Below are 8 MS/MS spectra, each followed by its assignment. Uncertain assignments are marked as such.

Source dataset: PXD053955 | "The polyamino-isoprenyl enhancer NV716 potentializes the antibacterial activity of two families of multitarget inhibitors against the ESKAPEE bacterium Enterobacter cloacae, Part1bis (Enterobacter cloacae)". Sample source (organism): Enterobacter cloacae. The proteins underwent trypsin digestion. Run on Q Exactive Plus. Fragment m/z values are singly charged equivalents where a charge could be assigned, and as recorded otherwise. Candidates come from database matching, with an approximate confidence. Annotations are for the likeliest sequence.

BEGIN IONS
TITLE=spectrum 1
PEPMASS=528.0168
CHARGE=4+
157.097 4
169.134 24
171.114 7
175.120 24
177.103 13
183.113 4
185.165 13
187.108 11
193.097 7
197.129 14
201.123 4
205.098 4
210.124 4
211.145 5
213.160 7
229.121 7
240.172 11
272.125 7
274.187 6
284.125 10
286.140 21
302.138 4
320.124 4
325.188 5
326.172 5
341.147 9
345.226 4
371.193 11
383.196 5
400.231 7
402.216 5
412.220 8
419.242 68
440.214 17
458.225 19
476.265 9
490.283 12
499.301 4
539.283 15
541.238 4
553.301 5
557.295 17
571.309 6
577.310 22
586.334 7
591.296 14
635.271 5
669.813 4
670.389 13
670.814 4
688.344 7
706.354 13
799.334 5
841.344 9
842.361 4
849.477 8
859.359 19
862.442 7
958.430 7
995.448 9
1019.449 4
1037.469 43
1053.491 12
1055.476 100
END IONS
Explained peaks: 1055.476 [y(9)], 419.242 [y(3)], 1037.469 [y(9)-H2O], 175.120 [y(1)], 169.134 [internal VP-CO], 577.310 [y(5)], 286.140 [internal VAD], 458.225 [b(5)], 859.359 [y(7)], 557.295 [b(6)], 440.214 [b(5)-H2O], 539.283 [b(6)-H2O], 197.129 [internal VP], 706.354 [y(6)], 185.165 [internal VL-CO], 490.283 [y(4)], 187.108 [internal SV], 371.193 [b(4)], 284.125 [internal VDS-H2O], 841.344 [y(7)-H2O], 171.114 [internal VA], 688.344 [y(6)-H2O], 213.160 [internal VL], 272.125 [internal GVD], 958.430 [y(8)], 383.196 [internal ADVP], 402.216 [y(3)-NH3], 157.097 [b(2)], 670.814 [y(12)(2+)], 210.124 [y(3)(2+)], 302.138 [internal VDS]
Top hit: VGVDSVLVADVPVEESAPFR plus an aluminium ion in place of three protons (+23.958 Da), site not determined (very likely)

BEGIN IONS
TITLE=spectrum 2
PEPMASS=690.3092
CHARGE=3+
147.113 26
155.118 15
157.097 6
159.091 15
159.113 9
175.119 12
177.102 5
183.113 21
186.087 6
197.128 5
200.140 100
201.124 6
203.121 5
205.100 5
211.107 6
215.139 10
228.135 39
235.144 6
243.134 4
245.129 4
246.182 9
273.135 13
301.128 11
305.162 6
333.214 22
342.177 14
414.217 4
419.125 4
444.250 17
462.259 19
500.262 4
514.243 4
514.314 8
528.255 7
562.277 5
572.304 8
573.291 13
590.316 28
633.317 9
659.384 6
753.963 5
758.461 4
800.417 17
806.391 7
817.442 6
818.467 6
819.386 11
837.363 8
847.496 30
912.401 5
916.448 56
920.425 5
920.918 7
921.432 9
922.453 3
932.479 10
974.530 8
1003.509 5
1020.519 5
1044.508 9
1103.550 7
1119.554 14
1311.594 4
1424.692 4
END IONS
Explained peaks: 200.140 [a(2)], 228.135 [b(2)], 590.316 [y(5)], 147.113 [y(1)], 333.214 [y(3)], 462.259 [y(4)], 800.417 [y(7)-NH3], 444.250 [y(4)-H2O], 159.091 [W immonium], 342.177 [b(3)], 573.291 [y(5)-NH3], 273.135 [internal NW-CO], 301.128 [internal NW], 932.479 [y(8)], 246.182 [y(2)], 572.304 [y(5)-H2O], 837.363 [b(7)], 528.255 [b(4)], 1103.550 [y(10)], 211.107 [b(2)-NH3], 817.442 [y(7)], 912.401 [y(16)-H2O(2+)], 414.217 [internal INW], 500.262 [a(4)]
Top hit: NINWLDGEGNDQVQESVK with an aluminium ion in place of three protons (+23.958 Da) (unlocalised) (very likely)

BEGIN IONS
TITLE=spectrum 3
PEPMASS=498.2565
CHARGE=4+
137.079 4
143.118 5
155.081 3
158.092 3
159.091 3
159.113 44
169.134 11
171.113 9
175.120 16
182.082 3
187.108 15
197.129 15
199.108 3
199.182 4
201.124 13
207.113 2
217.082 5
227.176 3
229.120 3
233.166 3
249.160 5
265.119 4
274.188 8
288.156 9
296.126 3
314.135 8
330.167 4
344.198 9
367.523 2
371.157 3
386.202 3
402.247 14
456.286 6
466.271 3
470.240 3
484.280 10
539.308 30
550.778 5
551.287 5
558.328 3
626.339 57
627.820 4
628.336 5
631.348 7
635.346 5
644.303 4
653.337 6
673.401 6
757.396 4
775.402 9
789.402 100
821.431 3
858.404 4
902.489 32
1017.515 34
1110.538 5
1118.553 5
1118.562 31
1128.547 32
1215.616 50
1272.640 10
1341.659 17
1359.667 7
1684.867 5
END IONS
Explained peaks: nothing assigned
Top hit: not identified

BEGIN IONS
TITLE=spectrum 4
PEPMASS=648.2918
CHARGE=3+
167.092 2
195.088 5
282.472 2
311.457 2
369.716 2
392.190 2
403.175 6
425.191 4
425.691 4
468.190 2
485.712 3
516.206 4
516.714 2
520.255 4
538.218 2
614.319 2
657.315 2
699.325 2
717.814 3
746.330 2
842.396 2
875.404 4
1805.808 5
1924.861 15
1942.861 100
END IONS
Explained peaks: 1942.861 [precursor], 1805.808 [y(19)], 195.088 [b(2)], 520.255 [y(6)], 717.814 [y(14)(2+)], 746.330 [y(15)(2+)], 842.396 [y(9)], 657.315 [y(7)], 167.092 [a(2)]
Top hit: HGSGLGHSSSH(cam)GQHGSGSGR (long shot) or HGSGLGH(cam)SSSHGQHGSGSGR (long shot)
Positional isomers that this scan does not fully resolve.

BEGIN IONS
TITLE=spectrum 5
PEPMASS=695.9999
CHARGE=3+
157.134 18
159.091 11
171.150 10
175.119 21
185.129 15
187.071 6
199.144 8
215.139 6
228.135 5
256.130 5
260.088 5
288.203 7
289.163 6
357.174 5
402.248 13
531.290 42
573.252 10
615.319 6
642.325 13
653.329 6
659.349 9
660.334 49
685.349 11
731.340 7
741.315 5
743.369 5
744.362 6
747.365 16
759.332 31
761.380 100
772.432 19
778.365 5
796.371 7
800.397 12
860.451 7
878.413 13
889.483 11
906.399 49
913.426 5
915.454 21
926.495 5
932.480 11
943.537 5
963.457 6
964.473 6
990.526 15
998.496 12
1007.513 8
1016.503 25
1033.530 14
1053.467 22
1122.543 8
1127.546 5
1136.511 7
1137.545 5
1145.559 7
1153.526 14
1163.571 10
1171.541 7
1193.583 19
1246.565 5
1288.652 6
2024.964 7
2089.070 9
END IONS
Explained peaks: 761.380 [y(6)], 660.334 [y(5)], 906.399 [b(7)], 531.290 [y(4)], 759.332 [b(6)], 1016.503 [y(8)-NH3], 1053.467 [b(8)], 915.454 [y(7)-NH3], 175.119 [y(1)], 1033.530 [y(8)], 402.248 [y(3)], 642.325 [y(5)-H2O], 932.480 [y(7)], 159.091 [W immonium], 1163.571 [y(9)-NH3], 573.252 [b(5)], 1136.511 [b(9)-H2O], 731.340 [a(6)], 289.163 [y(2)], 187.071 [internal DA], 778.365 [b(12)(2+)], 743.369 [y(6)-H2O], 741.315 [b(6)-H2O], 913.426 [y(14)-NH3(2+)], 228.135 [internal LN]
Top hit: KDAEEWFFTK(carb)TEELNR (very likely)

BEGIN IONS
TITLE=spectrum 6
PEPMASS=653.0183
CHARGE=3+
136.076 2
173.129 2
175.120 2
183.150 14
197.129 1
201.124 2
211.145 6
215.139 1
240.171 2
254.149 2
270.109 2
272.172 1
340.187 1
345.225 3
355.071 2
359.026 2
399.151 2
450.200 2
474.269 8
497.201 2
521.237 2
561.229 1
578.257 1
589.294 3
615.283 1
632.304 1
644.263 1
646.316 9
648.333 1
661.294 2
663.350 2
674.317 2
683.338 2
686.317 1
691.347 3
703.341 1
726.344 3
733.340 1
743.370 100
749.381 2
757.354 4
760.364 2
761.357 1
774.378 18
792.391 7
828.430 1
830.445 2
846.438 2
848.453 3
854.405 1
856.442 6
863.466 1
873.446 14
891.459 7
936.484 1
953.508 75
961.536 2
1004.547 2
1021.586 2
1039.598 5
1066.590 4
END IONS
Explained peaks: 743.370 [y(7)], 953.508 [y(9)], 774.378 [b(7)-H2O], 183.150 [internal LP-CO], 873.446 [b(8)-H2O], 646.316 [y(6)], 474.269 [y(4)], 891.459 [b(8)], 792.391 [b(7)], 211.145 [internal LP], 1066.590 [y(10)], 345.225 [y(3)], 691.347 [b(6)], 726.344 [y(7)-NH3], 589.294 [y(5)], 674.317 [b(6)-NH3], 450.200 [b(3)], 136.076 [Y immonium], 175.120 [y(1)], 399.151 [internal PGDE], 663.350 [a(6)], 521.237 [b(4)], 1004.547 [b(9)], 270.109 [internal PGD], 201.124 [internal TV], 173.129 [internal TV-CO], 863.466 [b(16)(2+)], 578.257 [b(5)], 215.139 [internal IT], 197.129 [internal IT-H2O], 561.229 [b(5)-NH3], 936.484 [y(9)-NH3]
Top hit: YDK(carb)AGITVLPIPGDELGR (toss-up) or (carb)-YDKAGITVLPIPGDELGR (toss-up)
Positional isomers that this scan does not fully resolve.

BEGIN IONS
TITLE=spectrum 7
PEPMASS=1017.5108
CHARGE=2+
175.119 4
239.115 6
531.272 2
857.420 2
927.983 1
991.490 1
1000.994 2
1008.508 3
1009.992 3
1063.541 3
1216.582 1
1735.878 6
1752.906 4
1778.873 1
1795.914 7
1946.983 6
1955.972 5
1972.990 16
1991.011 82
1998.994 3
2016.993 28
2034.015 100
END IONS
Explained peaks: 2034.015 [precursor], 1795.914 [y(13)], 239.115 [b(2)], 175.119 [y(1)], 1008.508 [precursor-H2O(2+)], 857.420 [y(6)], 1216.582 [y(9)-NH3], 1778.873 [y(13)-NH3]
Top hit: HTPFFK(carb)GYRPQFYFR (long shot)

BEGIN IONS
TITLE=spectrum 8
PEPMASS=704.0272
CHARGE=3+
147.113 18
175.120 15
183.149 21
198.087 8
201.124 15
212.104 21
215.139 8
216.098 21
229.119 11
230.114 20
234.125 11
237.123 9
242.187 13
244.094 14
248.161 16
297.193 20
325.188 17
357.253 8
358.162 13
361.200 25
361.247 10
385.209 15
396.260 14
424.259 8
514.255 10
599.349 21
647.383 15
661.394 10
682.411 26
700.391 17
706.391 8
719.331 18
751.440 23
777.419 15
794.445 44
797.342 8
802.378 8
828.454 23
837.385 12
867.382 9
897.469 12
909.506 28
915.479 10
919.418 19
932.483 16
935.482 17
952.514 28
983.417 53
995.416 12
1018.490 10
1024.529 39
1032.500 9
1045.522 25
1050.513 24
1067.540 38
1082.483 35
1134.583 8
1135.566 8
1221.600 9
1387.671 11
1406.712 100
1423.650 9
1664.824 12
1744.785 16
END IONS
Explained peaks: 794.445 [y(6)], 1067.540 [y(9)], 952.514 [y(8)], 1050.513 [y(9)-NH3], 828.454 [b(7)], 599.349 [b(5)], 147.113 [y(1)], 935.482 [y(8)-NH3], 700.391 [b(6)], 248.161 [y(2)], 647.383 [y(5)], 777.419 [y(6)-NH3], 242.187 [b(2)], 358.162 [internal DLE], 897.469 [b(8)-H2O], 915.479 [b(8)], 361.247 [y(3)]
Top hit: LKDLETQSQDGTFDK(carb)LTK (very likely)